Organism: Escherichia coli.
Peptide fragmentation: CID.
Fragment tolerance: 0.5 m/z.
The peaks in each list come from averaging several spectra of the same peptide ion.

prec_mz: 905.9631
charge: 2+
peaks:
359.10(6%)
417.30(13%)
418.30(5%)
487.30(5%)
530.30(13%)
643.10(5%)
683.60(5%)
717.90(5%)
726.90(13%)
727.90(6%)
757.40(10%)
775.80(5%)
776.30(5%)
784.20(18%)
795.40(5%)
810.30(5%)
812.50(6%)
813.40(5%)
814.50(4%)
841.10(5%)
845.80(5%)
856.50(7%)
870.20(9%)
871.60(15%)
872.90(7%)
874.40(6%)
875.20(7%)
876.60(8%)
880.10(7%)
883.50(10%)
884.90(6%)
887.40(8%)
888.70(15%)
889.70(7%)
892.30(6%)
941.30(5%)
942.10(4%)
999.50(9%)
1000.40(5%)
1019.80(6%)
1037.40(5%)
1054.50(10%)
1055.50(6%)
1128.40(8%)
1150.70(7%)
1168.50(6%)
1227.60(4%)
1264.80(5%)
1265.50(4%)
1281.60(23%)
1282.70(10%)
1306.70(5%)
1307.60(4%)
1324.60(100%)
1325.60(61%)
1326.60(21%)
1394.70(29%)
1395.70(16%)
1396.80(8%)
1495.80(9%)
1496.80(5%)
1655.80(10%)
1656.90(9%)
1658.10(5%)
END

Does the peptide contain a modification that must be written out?
Yes, the peptide is modified: carbamidomethylation on C14.

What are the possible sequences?
MLNKPVEELNIITC(cam)H, high, 99%

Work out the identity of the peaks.
m/z 417.30: y3
m/z 530.30: y4
m/z 757.40: y6
m/z 999.50: y8
m/z 1128.40: y9
m/z 1227.60: y10
m/z 1324.60: y11
m/z 726.90: y12^2
m/z 784.20: y13^2
m/z 359.10: b3
m/z 487.30: b4
m/z 812.50: b7
m/z 941.30: b8
m/z 1054.50: b9
m/z 1168.50: b10
m/z 1281.60: b11
m/z 1394.70: b12
m/z 1495.80: b13
m/z 1655.80: b14
m/z 1306.70: y11-18
m/z 795.40: b7-17
m/z 1037.40: b9-17
m/z 418.30: y3 M+1
m/z 1000.40: y8 M+1
m/z 1055.50: b9 M+1
m/z 1282.70: b11 M+1
m/z 1325.60: y11 M+1
m/z 1395.70: b12 M+1
m/z 1496.80: b13 M+1
m/z 1656.90: b14 M+1

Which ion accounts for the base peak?
It is y11 at m/z 1324.60: the last 11 residues (PVEELNIITCH), charge 1+.

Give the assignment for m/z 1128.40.
The signal at m/z 1128.40 corresponds to y9, namely the last 9 residues (EELNIITCH), charge 1+.

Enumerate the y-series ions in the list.
y3, y4, y6, y8, y9, y10, y11, y12 and y13.

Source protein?
Acetate kinase (ackA, P0A6A3), residues 196 to 210.